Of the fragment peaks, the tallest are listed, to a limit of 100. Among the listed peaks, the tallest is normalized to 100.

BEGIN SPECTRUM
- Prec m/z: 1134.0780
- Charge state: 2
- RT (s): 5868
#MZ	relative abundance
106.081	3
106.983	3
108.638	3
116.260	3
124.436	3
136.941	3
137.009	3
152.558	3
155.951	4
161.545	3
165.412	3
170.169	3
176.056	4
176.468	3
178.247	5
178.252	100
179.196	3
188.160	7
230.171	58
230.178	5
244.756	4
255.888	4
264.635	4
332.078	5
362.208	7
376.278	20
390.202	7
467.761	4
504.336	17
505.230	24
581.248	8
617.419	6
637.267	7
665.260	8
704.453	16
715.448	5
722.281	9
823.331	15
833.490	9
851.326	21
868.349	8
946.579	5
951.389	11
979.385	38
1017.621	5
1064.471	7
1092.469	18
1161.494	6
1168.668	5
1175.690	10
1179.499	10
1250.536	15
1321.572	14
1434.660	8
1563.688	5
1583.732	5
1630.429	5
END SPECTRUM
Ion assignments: 230.171 (intact tag) | 362.208 (a(1)+) | 376.278 (y(1)+) | 390.202 (b(1)+) | 504.336 (y(2)+) | 505.230 (b(2)+) | 617.419 (y(3)+) | 637.267 (a(3)+) | 665.260 (b(3)+) | 704.453 (y(4)+) | 722.281 (b(4)+) | 823.331 (a(5)+) | 833.490 (y(5)+) | 851.326 (b(5)+) | 946.579 (y(6)+) | 951.389 (a(6)+) | 979.385 (b(6)+) | 1017.621 (y(7)+) | 1064.471 (a(7)+) | 1092.469 (b(7)+) | 1161.494 (b(8)-H2O+) | 1175.690 (y(9)+) | 1179.499 (b(8)+) | 1250.536 (b(9)+) | 1321.572 (b(10)+) | 1434.660 (b(11)+) | 1563.688 (b(12)+)
Putative peptide: [+229.1629]-C[+57.0215]DC[+57.0215]GEQLSAALESIQK[+229.1629], almost certain
Chemical formula: C88[13C]8H161N23[15N]2O33S2
Calculated mass: 2266.1339 Da
Precursor mass error: +3.3 ppm
Intensity explained: 63%
Backbone bonds with an ion: 15 of 15
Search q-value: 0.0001
From protein: Riboflavin biosynthesis protein RibBA (ribBA, B8FXB5)
Organism: Desulfitobacterium hafniense
Neutral mass: 2266.141 Da

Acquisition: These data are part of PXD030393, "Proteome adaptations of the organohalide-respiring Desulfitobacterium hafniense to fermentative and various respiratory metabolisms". Organism: Desulfitobacterium hafniense DCB-2. Digested with trypsin. Instrument used: Orbitrap Fusion Lumos. Fragmentation used: HCD.